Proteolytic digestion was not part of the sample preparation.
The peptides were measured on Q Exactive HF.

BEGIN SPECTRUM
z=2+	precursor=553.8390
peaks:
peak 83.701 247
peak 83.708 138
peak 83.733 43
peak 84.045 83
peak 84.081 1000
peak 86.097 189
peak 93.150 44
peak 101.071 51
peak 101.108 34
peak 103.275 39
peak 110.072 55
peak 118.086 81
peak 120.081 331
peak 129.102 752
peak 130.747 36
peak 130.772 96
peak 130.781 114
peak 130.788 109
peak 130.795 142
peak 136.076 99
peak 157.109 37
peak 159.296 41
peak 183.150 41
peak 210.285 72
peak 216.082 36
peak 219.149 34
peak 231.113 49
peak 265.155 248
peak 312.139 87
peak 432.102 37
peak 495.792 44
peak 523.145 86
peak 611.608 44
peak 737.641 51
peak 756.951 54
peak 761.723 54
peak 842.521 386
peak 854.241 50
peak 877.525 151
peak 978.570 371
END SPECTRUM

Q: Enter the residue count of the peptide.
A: 9 residues long.

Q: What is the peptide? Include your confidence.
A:
  KTKRSIQFV - 0.99

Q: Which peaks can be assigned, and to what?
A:
y1: 118.086
y2: 265.155
y7: 877.525
y8: 978.570
b7: 842.521
a1: 101.108
Q-NH3 immonium: 84.045
K-NH3 immonium: 84.081
L/I immonium: 86.097
Q immonium: 101.071
F immonium: 120.081